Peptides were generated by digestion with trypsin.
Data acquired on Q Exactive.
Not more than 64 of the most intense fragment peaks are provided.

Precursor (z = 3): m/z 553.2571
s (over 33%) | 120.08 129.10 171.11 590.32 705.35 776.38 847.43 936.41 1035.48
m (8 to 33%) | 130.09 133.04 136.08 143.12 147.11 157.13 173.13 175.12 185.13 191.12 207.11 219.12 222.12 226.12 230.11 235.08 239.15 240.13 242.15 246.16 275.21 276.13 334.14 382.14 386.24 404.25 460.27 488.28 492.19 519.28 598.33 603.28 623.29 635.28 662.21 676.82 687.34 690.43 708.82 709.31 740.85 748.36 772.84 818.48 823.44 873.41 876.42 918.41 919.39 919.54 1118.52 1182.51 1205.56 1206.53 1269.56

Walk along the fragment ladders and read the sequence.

The precursor at m/z 553.2571 with charge 3+ has a neutral mass of 1656.749 Da.

y ladder, read from the C-terminal end, beginning with water plus a proton (19.018):
y1 147.11: +128.09 = K
y2 275.21: +128.10 = K
y3 404.25: +129.04 = E
y4 519.28: +115.03 = D
y5 590.32: +71.04 = A
y6 705.35: +115.03 = D
y7 776.38: +71.03 = A
y8 936.41: +160.03 = C(+57.02)
y9 1035.48: +99.07 = V
y10 1182.51: +147.03 = M(+15.99)
y11 1269.56: +87.05 = S
From the final y ion to the full peptide (MH+): 388.20 = residues not identified by this step

The b ions, taken from the N-terminus, build up from a proton (1.007):
b2 171.11: +170.10 = a gap (could be A + V, or G + L/I, in either order)
b3 242.15: +71.04 = A
b ion 623.29: +381.14 = residues not identified by this step

Across the two ladders, b 242.15 to the complement of y 1269.56: 147.05 = F

So far the sequence reads <gap 170.10>AFSM(ox)VC(cam)ADADEKK, with masses in place of the unread parts.

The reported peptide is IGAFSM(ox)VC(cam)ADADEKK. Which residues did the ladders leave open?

- IG: calculated 170.106, observed 170.10
Calculated mass 1656.749 Da; observed 1656.749 Da.

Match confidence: 0.99
Fragment annotation: 936.41 is y8 | 129.10 is y1-H2O | 120.08 is Imm-F | 776.38 is y7 | 171.11 is b2 | 1035.48 is y9 | 705.35 is y6 | 590.32 is y5 | 235.08 is internal SM(ox) | 275.21 is y2 | 635.28 is y11^2 | 147.11 is y1 | 404.25 is y3 | 1269.56 is y11 | 242.15 is b3 | 603.28 is y11-CH4SO^2 | 382.14 is internal FSM(ox) | 519.28 is y4 | 772.84 is y14^2 | 386.24 is y3-H2O | 1118.52 is y10-CH4SO | 130.09 is y1-NH3 | 133.04 is Imm-C(cam) | 143.12 is a2 | 1205.56 is y11-CH4SO | 740.85 is y14-CH4SO^2 | 623.29 is b6 | 919.39 is y8-NH3 | 191.12 is internal AF-CO | 219.12 is internal AF | 708.82 is y12^2 | 1182.51 is y10 | 334.14 is internal SM(ox)V | 687.34 is y6-H2O | 918.41 is y8-H2O | 276.13 is internal GAF